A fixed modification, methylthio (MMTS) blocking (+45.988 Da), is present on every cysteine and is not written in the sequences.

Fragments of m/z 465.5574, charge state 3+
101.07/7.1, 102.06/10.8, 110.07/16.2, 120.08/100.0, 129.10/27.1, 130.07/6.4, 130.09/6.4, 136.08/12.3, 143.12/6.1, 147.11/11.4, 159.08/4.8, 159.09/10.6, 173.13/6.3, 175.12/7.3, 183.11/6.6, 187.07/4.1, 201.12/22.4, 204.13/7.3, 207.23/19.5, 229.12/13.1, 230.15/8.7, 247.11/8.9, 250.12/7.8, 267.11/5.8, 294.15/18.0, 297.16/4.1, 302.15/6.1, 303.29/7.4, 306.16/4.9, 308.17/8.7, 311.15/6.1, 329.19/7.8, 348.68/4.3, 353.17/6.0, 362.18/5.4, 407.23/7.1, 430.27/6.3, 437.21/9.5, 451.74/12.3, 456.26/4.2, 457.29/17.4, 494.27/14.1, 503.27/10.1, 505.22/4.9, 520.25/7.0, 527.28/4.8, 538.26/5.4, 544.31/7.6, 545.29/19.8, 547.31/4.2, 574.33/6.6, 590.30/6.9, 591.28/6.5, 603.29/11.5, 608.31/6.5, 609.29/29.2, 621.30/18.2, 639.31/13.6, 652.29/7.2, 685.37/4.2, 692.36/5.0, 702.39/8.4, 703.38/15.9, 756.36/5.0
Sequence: GIHETTFN[+0.9840]SIM[+15.9949]K
Chance of being right: 0.95
Calculated mass: 1393.6548 Da
Mass error: -3.1 ppm
Explained intensity: 59%
Order taken from the database: G1-H3
Peaks accounted for: immonium E (102.06), immonium H (110.07), immonium F (120.08), y1-H2O (129.10), y1-NH3 (130.09), a2 (143.12), y1 (147.11), SI-CO internal (173.13), SI-H2O internal (183.11), SI internal (201.12), y2-CH4SO (230.15), HE internal (267.11), y2 (294.15), b3 (308.17), b6-H2O 2+ (311.15), y3 (407.23), y4-CH4SO (430.27), b4 (437.21), y4 (494.27), b5-H2O (520.25), b5 (538.26), y5-CH4SO (545.29), y5-H2O (591.28), y5 (609.29), b6-H2O (621.30), b6 (639.31), y6-CH4SO (692.36), y6 (756.36)

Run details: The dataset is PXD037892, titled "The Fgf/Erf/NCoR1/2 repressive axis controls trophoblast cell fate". The analysed material came from Mus musculus. Sample conditions: strain: TSGFP trophoblast stem cell line; material: trophoblast stem cells; genotype: Tbl1x-3xFlag overexpression; treatment: PD0325901; dose: 3 µM; extract: anti-FLAG co-immunoprecipitation of nuclear extract, on-bead digest; method: Q Exactive HF. The digesting enzyme was trypsin. Precursors were fragmented using HCD.